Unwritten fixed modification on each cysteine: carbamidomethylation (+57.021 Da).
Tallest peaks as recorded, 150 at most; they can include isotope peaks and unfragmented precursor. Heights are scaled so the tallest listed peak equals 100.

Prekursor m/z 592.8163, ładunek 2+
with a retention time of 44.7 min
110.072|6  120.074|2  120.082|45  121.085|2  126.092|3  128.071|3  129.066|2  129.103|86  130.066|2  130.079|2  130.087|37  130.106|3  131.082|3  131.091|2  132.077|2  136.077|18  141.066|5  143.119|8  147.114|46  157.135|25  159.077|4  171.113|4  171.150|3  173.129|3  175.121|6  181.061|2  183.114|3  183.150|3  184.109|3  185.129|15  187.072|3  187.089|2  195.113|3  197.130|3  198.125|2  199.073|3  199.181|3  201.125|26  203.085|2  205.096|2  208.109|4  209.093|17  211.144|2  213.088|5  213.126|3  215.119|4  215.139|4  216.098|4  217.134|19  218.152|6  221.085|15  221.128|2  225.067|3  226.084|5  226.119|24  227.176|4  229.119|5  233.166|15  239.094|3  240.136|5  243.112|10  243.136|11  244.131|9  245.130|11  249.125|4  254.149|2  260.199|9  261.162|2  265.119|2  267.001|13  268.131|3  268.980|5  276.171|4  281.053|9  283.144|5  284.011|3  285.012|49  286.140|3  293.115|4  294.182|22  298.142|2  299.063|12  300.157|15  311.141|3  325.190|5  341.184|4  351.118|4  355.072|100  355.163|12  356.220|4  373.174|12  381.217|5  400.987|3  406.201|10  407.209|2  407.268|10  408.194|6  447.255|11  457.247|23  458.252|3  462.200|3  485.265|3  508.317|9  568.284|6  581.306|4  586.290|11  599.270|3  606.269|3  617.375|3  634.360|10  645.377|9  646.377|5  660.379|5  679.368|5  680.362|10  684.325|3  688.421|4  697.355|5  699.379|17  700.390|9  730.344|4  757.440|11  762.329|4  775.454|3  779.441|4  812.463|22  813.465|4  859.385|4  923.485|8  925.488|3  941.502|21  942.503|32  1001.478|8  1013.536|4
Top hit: DKELIEYFK
Chance of being right: 0.99
Modifications: none
Molecular formula: C56H85N11O17
Monoisotopic mass: 1183.6125 Da
Intensity explained: 37%
Protein: Translation initiation factor eIF2B subunit alpha (EIF2B1, Q14232)
Residues: 3-11
Protein's organism: Homo sapiens
Fragment matches:
129.103 y1-H2O
147.114 y1
120.082 immonium F
130.087 y1-NH3
226.119 b2-H2O
457.247 y3
812.463 y6
294.182 y2
941.502 y7
136.077 immonium Y
699.379 y5
373.174 b3
355.163 b3-H2O
586.290 y4
406.201 int IEY
244.131 b2
923.485 y7-H2O
568.284 y4-H2O
341.184 y5-H2O++
356.220 int ELI
813.465 y6 isotope
276.171 y2-H2O
485.265 int ELIE
458.252 y3 isotope
121.085 immonium F isotope
131.091 y1-NH3 isotope
Probably mixed in: RFISLASLEYSDYSK (3+), giving y5 599.270, b6 688.421, y6 762.329, b7 775.454

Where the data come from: The sample was obtained from Homo sapiens. Fragment ions were generated by HCD.